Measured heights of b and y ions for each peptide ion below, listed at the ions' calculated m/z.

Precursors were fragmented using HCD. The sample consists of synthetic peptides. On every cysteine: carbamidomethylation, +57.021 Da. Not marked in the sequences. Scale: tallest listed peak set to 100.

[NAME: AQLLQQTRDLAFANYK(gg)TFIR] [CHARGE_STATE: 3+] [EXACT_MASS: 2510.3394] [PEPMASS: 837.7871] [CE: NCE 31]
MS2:
175.119|24.0 y1
200.103|100.0 b2
288.203|10.0 y2
313.187|67.0 b3
435.271|9.0 y3
471.264|17.0 y6 2+
527.786|20.0 b9 2+
528.285|21.0 y7 2+
536.319|30.0 y4
563.804|11.0 y8 2+
584.328|19.0 b10 2+
619.846|15.0 b11 2+
637.338|7.0 y9 2+
778.457|43.0 y5
864.963|8.0 y13 2+
915.487|26.0 y14 2+
979.516|31.0 y15 2+
1043.545|87.0 y16 2+
1054.564|12.0 b9
1055.563|65.0 y7
1100.087|92.0 y17 2+
1126.600|41.0 y8
1156.629|88.0 y18 2+
1167.648|13.0 b10
1238.685|29.0 b11
1273.669|18.0 y9
1344.706|11.0 y10

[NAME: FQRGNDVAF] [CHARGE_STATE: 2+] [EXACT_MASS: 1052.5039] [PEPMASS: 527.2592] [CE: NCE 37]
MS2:
166.086|39.0 y1
237.123|13.0 y2
276.134|2.0 b2
359.667|15.0 b6 2+
432.235|3.0 b3
603.300|4.0 b5
718.327|100.0 b6
817.395|17.0 b7
888.432|10.0 b8

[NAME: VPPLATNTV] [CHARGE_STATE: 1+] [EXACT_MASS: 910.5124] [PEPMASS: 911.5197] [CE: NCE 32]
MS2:
197.128|32.0 b2
219.134|2.0 y2
294.181|17.0 b3
407.265|19.0 b4
434.225|2.0 y4
478.302|33.0 b5
505.262|2.0 y5
579.350|11.0 b6
693.393|9.0 b7
715.398|18.0 y7
794.441|22.0 b8
812.451|100.0 y8

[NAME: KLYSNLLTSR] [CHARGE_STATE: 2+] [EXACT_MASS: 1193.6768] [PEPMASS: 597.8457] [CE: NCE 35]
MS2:
175.119|13.2 y1
242.186|13.2 b2
262.151|5.3 y2
363.199|11.8 y3
405.250|6.6 b3
476.283|15.8 y4
589.367|11.8 y5
703.410|14.5 y6
790.442|44.8 y7
953.505|100.0 y8
1066.589|44.8 y9

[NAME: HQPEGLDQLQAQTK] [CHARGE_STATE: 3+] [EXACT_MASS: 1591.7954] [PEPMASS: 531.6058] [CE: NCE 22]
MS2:
147.113|6.0 y1
248.160|15.0 y2
266.125|13.0 b2
275.124|2.0 b5 2+
288.161|10.0 y5 2+
331.666|13.0 b6 2+
344.703|12.0 y6 2+
376.219|8.0 y3
389.180|22.0 b7 2+
408.732|10.0 y7 2+
447.256|49.0 y4
453.209|27.0 b8 2+
466.246|13.0 y8 2+
492.220|16.0 b4
509.751|31.0 b9 2+
549.242|40.0 b5
573.781|10.0 b10 2+
575.315|100.0 y5
609.299|9.0 b11 2+
662.326|56.0 b6
664.346|4.0 y12 2+
673.328|3.0 b12 2+
688.399|50.0 y6
723.852|6.0 b13 2+
777.353|23.0 b7
816.457|12.0 y7
905.411|60.0 b8
931.484|10.0 y8
1018.495|9.0 b9

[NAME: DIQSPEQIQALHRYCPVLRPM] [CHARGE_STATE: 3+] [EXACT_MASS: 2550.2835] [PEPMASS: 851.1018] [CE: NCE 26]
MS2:
229.118|18.8 b2
357.177|33.3 b3
444.209|18.8 b4
596.310|4.2 y9 2+
664.839|10.4 y10 2+
712.417|4.2 y6
721.381|4.2 y11 2+
756.900|6.2 y12 2+
820.929|14.6 y13 2+
877.471|10.4 y14 2+
941.501|8.3 y15 2+
1006.022|6.2 y16 2+
1054.548|100.0 y17 2+
1098.064|60.4 y18 2+
1162.094|18.8 y19 2+

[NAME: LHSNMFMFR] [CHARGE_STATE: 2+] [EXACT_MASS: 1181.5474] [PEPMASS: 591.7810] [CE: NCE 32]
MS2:
175.119|9.0 y1
251.150|80.0 b2
322.187|3.0 y2
338.182|7.0 b3
453.228|4.0 y3
535.239|63.0 y8 2+
583.266|10.0 b5
600.296|7.0 y4
731.337|6.0 y5
845.380|20.0 y6
932.412|100.0 y7
1069.471|3.0 y8

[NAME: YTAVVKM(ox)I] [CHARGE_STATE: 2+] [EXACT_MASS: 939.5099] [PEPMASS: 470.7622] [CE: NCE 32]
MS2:
132.102|7.0 y1
265.118|50.0 b2
279.137|57.0 y2
336.155|11.0 b3
407.232|100.0 y3
435.224|9.0 b4
506.301|63.0 y4
534.292|4.0 b5
605.369|32.0 y5
676.406|64.0 y6
777.454|22.0 y7

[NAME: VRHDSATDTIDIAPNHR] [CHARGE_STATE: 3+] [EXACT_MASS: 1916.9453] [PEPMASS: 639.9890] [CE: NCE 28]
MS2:
175.119|8.0 y1
256.177|2.0 b2
262.140|16.0 y4 2+
297.659|14.0 y5 2+
298.151|5.0 b5 2+
312.178|2.0 y2
333.670|3.0 b6 2+
354.201|6.0 y6 2+
384.193|5.0 b7 2+
393.236|1.0 b3
411.714|7.0 y7 2+
426.221|3.0 y3
441.707|35.0 b8 2+
468.257|4.0 y8 2+
492.231|47.0 b9 2+
508.263|6.0 b4
518.780|4.0 y9 2+
523.274|76.0 y4
548.773|6.0 b10 2+
576.294|2.0 y10 2+
594.311|52.0 y5
606.286|100.0 b11 2+
662.828|11.0 b12 2+
666.332|8.0 b6
698.347|9.0 b13 2+
707.395|24.0 y6
767.379|5.0 b7
822.422|62.0 y7
882.406|14.0 b8
935.506|8.0 y8
983.454|15.0 b9
1036.553|3.0 y9
1096.538|4.0 b10
1151.580|1.0 y10
1211.565|16.0 b11
1324.649|2.0 b12
1395.686|2.0 b13

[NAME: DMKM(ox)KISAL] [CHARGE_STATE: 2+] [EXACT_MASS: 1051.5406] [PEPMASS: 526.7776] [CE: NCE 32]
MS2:
132.102|96.0 y1
203.139|69.0 y2
247.075|22.0 b2
290.171|23.0 y3
375.170|25.0 b3
382.196|14.0 b6 2+
403.255|8.0 y4
403.744|94.0 y7 2+
425.712|18.0 b7 2+
461.230|33.0 b8 2+
469.264|100.0 y8 2+
522.205|17.0 b4
531.350|42.0 y5
650.300|22.0 b5
678.385|64.0 y6
763.384|30.0 b6
806.480|57.0 y7
850.416|15.0 b7
921.453|9.0 b8